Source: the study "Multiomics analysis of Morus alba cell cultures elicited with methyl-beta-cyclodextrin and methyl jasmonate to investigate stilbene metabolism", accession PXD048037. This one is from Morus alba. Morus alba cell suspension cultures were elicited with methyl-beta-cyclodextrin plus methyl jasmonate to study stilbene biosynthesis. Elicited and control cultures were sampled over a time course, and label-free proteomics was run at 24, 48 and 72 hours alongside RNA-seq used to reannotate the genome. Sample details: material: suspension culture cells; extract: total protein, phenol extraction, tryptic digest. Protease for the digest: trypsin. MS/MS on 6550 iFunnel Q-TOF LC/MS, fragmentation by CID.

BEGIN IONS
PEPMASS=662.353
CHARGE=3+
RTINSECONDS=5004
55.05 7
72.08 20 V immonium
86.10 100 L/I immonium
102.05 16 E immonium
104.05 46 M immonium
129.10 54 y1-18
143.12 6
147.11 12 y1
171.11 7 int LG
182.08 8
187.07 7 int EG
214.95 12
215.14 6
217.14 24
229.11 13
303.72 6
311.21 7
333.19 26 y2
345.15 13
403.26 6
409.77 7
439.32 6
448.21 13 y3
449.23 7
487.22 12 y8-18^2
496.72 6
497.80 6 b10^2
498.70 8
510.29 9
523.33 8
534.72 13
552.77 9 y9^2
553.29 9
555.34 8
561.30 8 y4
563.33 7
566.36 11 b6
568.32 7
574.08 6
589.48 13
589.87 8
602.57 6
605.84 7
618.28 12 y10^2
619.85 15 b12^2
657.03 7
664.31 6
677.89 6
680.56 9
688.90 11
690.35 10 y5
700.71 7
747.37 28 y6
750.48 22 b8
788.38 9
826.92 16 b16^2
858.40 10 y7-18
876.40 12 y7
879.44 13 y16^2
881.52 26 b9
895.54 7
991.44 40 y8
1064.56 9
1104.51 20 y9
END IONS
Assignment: VKPLGALAMIDEGELDWK (confidence 99%)
Chemical formula: C90H145N21O27S
Intensity explained: 64%
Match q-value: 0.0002
Stretches of unproven order: V1-K2, P3-A6, L7-A8